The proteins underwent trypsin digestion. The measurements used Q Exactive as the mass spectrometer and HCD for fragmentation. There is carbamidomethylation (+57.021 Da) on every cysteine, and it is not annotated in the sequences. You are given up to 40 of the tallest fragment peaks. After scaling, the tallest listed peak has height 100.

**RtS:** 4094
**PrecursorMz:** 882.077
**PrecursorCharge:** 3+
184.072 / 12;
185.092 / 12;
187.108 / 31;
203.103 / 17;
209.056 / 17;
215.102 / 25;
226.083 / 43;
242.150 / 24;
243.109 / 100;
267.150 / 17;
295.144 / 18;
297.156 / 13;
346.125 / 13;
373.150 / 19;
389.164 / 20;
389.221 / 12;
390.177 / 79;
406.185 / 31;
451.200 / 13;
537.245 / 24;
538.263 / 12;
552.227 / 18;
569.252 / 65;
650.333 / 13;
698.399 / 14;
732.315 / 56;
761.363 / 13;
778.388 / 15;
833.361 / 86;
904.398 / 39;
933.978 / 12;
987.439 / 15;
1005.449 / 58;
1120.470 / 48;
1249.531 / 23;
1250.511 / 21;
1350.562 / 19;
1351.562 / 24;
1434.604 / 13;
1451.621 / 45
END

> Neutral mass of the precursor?
Evaluating 3 × (m/z − 1.00728) gives 2643.209 Da.

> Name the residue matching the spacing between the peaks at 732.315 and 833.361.
The two peaks differ by 101.046; this matches threonine (T), residue mass 101.048.

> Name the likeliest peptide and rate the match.
NQFFLEMNSLTAKDTATYYCAR (confidence 98%)

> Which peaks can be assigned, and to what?
| m/z | ion |
|---|---|
| 406.185 | y3+ |
| 569.252 | y4+ |
| 732.315 | y5+ |
| 833.361 | y6+ |
| 904.398 | y7+ |
| 1005.449 | y8+ |
| 1120.470 | y9+ |
| 243.109 | b2+ |
| 390.177 | b3+ |
| 537.245 | b4+ |
| 650.333 | b5+ |
| 389.164 | y3-NH3+ |
| 552.227 | y4-NH3+ |
| 987.439 | y8-H2O+ |
| 226.083 | b2-NH3+ |
| 373.150 | b3-NH3+ |
| 761.363 | b6-H2O+ |
| 267.150 | FF-CO internal |
| 295.144 | FF internal |

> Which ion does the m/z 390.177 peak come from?
The peak at m/z 390.177 belongs to b3+, i.e. the first 3 residues (NQF), charge 1+.